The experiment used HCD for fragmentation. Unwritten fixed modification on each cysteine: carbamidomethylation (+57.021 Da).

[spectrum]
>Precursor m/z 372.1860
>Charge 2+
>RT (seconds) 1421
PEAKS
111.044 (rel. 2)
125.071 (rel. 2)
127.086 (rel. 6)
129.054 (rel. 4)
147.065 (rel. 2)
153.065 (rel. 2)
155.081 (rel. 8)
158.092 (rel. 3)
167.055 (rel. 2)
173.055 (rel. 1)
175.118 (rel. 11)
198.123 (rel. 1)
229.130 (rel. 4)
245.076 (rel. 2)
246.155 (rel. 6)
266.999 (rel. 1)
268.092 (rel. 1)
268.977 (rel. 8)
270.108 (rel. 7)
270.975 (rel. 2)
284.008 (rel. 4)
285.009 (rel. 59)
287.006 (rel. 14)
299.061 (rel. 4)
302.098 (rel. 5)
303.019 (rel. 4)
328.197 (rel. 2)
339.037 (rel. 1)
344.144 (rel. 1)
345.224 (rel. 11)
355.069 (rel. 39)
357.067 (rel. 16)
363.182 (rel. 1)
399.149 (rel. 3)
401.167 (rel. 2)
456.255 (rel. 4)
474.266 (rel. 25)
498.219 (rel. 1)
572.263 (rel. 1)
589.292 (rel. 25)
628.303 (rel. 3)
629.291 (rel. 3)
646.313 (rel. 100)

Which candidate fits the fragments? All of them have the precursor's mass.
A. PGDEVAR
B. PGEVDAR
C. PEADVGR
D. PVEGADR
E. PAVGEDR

A
Ion matches (b and y): 10 for A, 6 for B, 2 for C, 2 for D and 2 for E.

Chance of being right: 0.99
Peak identities: 127.086 a2, 155.081 b2, 158.092 y1-NH3, 173.055 GD internal, 175.118 y1, 229.130 y2-NH3, 245.076 DE internal, 246.155 y2, 270.108 b3, 302.098 GDE internal, 328.197 y3-NH3, 344.144 DEV internal, 345.224 y3, 363.182 precursor-H2O++, 399.149 b4, 401.167 GDEV internal, 456.255 y4-H2O, 474.266 y4, 498.219 b5, 572.263 y5-NH3, 589.292 y5, 628.303 y6-H2O, 629.291 y6-NH3, 646.313 y6